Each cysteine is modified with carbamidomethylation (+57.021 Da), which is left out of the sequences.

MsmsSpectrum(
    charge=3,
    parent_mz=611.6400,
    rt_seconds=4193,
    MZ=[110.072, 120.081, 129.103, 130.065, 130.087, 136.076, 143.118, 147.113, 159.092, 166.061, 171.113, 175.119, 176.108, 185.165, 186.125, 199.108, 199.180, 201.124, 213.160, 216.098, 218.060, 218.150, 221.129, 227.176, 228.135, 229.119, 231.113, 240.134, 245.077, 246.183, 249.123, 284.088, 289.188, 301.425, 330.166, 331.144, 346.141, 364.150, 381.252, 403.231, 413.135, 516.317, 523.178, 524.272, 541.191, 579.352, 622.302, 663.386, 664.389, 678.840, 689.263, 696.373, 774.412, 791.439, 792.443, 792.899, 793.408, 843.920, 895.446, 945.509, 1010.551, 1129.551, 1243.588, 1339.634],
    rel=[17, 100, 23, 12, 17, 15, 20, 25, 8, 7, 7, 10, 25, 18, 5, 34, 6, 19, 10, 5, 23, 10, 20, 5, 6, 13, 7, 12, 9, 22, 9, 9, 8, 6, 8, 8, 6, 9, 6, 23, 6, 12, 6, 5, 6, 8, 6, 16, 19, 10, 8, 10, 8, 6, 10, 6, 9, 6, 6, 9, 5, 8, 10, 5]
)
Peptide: FTDILNSFNEKYDVK (secure)
Modifications: none
Molecular formula: C84H125N19O27
Calculated monoisotopic mass: 1831.8992 Da
Backbone bonds with an ion: 9 of 14
Source protein: Apolipoprotein Bb, tandem duplicate 1 isoform X1 (apobb.1, A0A8M2B7H0)
Position in protein: 2057-2071
Protein's organism: Danio rerio
Order not shown by the fragments: F1-T2, S7-F8, N9-K11, Y12-D13
Fragment ions:
mz,ion
147.11,y1 +K
246.18,y2 +V
524.27,y4 +YD
895.45,y7 +NEK
1129.55,y9 +SF
1243.59,y10 +N
622.30,y10^2
678.84,y11^2 +L
792.90,y13^2 +DI
249.12,b2 +FT
364.15,b3 +D
129.10,y1-H2O
130.09,y1-NH3
231.11,b2-H2O
346.14,b3-H2O
221.13,a2
330.17,internal TDI
120.08,immonium F
136.08,immonium Y
793.41,y13^2 M+1

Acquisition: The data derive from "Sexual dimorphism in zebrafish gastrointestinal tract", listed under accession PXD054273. The specimen is from Danio rerio. Sample details: material: gastrointestinal tract. Digested with trypsin. Run on Q Exactive HF, fragmented with HCD.